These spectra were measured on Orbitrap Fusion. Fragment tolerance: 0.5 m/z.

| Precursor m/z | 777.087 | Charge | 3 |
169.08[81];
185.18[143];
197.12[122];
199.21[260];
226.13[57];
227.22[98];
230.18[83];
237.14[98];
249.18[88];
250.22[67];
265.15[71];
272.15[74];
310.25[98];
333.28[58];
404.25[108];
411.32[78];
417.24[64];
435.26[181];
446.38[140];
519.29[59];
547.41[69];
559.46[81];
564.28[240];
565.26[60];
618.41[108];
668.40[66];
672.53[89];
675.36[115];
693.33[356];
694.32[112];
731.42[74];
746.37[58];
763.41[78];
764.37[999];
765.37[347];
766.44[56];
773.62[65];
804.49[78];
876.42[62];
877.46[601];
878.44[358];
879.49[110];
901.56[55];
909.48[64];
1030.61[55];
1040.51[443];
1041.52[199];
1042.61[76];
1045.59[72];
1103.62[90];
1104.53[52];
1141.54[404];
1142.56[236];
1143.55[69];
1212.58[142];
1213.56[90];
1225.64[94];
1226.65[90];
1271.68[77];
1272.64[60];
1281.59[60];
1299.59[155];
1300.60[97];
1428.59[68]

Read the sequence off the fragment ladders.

The 3+ precursor ion, m/z 777.087, has neutral mass 2328.239 Da.

We read the y series from the C-terminus, starting from water plus a proton (19.018):
y? 185.18: +166.16 = an unassigned stretch
y? 272.15: +86.97 = S
y? 435.26: +163.11 = Y
y? 564.28: +129.02 = E
y? 693.33: +129.05 = E
y? 764.37: +71.04 = A
y? 877.46: +113.09 = L/I
y? 1040.51: +163.05 = Y
y? 1141.54: +101.03 = T
y? 1212.58: +71.04 = A
y? 1299.59: +87.01 = S
y? 1428.59: +129.00 = E
Remainder from the last y ion to MH+: 900.66 = an unassigned stretch

Stepping through the b ions from the N-terminus, beginning from a proton (1.007):
b2 227.22: +226.21 = possibly E + P, or L/I + L/I
b? 672.53: +445.31 = an unassigned stretch
b? 773.62: +101.09 = T
b? 901.56: +127.94 = K/Q
b? 1030.61: +129.05 = E

These singly charged ions give only part of the sequence: (226.21 Da)(445.31 Da)T(K/Q)ESATYLAEEYS(166.16 Da). Read L as L or I.

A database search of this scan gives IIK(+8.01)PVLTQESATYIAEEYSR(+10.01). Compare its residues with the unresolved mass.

226.21 = II (calculated 226.168)
445.31 = K(+8.01)PVL (calculated 445.314)
166.16 = R(+10.01) (calculated 166.109)
The peptide's calculated mass is 2328.233 Da.

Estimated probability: 0.99
Fragment annotation: 185.18 [y1] | 199.21 [a2] | 227.22 [b2] | 272.15 [y2] | 417.24 [y3-H2O] | 435.26 [y3] | 559.46 [b5 or b10^2] | 564.28 [y4] | 565.26 [y4 M+1] | 672.53 [b6] | 675.36 [y5-H2O] | 693.33 [y5] | 694.32 [y5 M+1] | 746.37 [y6-H2O] | 764.37 [y6] | 765.37 [y6 M+1] | 773.62 [b7] | 877.46 [y7] | 878.44 [y7 M+1] | 901.56 [b8] | 1030.61 [b9] | 1040.51 [y8] | 1041.52 [y8 M+1] | 1141.54 [y9] | 1142.56 [y9 M+1] | 1212.58 [y10] | 1213.56 [y10 M+1] | 1271.68 [b12-H2O] | 1272.64 [b12-H2O M+1] | 1281.59 [y11-H2O] | 1299.59 [y11] | 1300.60 [y11 M+1] | 1428.59 [y12]